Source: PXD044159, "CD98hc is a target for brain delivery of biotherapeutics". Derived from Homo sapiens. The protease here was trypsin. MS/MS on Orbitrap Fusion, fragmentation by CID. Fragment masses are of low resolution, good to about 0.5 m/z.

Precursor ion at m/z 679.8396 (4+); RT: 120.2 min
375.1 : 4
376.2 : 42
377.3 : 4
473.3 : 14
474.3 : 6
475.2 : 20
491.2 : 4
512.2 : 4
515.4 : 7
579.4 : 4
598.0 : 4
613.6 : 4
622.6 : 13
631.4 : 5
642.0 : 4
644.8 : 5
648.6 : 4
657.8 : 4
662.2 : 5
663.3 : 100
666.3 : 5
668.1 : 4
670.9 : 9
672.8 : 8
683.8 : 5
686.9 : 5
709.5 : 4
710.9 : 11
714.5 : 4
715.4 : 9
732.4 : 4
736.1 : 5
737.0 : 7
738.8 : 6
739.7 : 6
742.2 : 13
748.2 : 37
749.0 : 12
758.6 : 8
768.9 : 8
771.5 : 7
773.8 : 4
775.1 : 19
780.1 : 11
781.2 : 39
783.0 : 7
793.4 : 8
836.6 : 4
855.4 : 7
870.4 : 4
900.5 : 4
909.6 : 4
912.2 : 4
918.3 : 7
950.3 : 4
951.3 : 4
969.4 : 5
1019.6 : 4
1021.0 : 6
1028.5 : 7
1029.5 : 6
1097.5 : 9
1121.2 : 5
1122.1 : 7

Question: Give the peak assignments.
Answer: 376.2 (y1), 377.3 (y1+i), 475.2 (y2), 672.8 (y10^2), 715.4 (b11^2), 737.0 (y11^2), 780.1 (y12^2)

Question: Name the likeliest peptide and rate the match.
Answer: (tmt)-VAELEEEQSQGSSSYSDWVK(tmt) (99%)

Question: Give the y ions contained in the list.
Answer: y1, y2, y10, y11 and y12.

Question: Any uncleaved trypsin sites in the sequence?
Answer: Zero.

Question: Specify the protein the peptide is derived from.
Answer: Microtubule-associated protein 1A (MAP1A, P78559), residues 106 to 125.